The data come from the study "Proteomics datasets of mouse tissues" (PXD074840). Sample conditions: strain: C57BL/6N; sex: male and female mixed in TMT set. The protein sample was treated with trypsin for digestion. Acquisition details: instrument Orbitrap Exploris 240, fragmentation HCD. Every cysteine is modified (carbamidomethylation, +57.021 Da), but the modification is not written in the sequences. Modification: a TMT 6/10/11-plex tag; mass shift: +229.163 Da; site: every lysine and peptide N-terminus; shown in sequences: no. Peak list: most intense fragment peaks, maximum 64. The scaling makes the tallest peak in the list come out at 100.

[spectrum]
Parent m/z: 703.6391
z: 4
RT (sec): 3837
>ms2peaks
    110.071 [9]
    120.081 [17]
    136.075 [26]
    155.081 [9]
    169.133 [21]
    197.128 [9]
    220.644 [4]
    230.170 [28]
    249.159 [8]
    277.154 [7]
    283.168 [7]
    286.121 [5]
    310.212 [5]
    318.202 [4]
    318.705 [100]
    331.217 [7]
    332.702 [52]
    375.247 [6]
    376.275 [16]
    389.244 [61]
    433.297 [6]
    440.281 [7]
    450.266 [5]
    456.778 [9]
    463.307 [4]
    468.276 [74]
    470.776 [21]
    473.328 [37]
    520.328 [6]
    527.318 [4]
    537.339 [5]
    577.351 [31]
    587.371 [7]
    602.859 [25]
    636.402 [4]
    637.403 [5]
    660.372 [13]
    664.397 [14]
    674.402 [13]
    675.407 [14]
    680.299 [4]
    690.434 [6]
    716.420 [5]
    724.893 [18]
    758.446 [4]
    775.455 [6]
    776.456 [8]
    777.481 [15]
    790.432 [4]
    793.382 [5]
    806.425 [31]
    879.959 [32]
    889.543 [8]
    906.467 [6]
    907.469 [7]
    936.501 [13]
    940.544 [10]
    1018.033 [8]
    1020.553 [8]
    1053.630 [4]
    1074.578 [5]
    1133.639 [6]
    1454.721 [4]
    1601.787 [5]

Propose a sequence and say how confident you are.
#1 THPVLYLFYEDMKENPK (99%)

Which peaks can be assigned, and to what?
468.276 -> b2; 389.244 -> b5++; 332.702 -> b4++; 473.328 -> y2; 879.959 -> y10++; 806.425 -> y9++; 230.170 -> tag ion; 136.075 -> immonium Y; 602.859 -> y6++; 470.776 -> b6++; 169.133 -> internal PV-CO; 724.893 -> y8++; 120.081 -> immonium F; 376.275 -> y1; 777.481 -> b5; 664.397 -> b4; 936.501 -> y11++; 660.372 -> y7++; 940.544 -> b6; 110.071 -> immonium H; 197.128 -> internal PV; 249.159 -> internal LY-CO; 1018.033 -> y12++; 587.371 -> y3; 283.168 -> b3++; 440.281 -> a2; 277.154 -> internal LY; 331.217 -> b1; 537.339 -> y5++; 716.420 -> y4; 1074.578 -> y13++; 310.212 -> internal PVL; 450.266 -> b2-H2O; 636.402 -> a4; 1053.630 -> b7; 527.318 -> b7++